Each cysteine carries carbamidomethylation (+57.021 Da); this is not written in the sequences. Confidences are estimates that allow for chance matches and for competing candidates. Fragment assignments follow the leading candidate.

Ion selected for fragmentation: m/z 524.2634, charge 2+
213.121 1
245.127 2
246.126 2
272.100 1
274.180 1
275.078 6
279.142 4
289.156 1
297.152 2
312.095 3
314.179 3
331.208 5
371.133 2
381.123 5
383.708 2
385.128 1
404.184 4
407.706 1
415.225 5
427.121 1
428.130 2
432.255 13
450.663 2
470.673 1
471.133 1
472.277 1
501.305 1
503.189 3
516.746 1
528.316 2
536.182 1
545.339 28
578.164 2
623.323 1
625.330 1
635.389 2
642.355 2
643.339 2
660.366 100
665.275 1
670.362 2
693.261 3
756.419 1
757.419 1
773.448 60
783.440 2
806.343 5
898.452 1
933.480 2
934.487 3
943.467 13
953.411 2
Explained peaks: 331.208 (y3) | 432.255 (y4) | 545.339 (y5) | 660.366 (y6) | 773.448 (y7) | 933.480 (y8) | 275.078 (b2) | 503.189 (b4) | 314.179 (y3-NH3) | 415.225 (y4-NH3) | 528.316 (y5-NH3) | 642.355 (y6-H2O) | 643.339 (y6-NH3) | 756.419 (y7-NH3)
Peptide: NCIDITGVR, high, 99%
Mods: only the fixed ones; Elemental formula: C42H74N14O15S; Theoretical neutral mass: 1046.5179 Da; Precursor error: -5.4 ppm; Explained intensity: 73%; Bond coverage: 6 of 8; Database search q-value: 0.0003; Protein's organism: Mus musculus; Precursor neutral mass: 1046.512 Da

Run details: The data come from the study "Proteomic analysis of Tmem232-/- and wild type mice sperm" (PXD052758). The sample analysed here came from Mus musculus. Conditions of this sample: material: sperm from caudal epididymis; time: 8 weeks old; multiplexed genotypes: Tmem232 knockout and wild type. The proteins underwent trypsin digestion. Acquisition was done on timsTOF Pro. Fragment peaks have been charge-reduced to 1+ wherever their charge could be determined.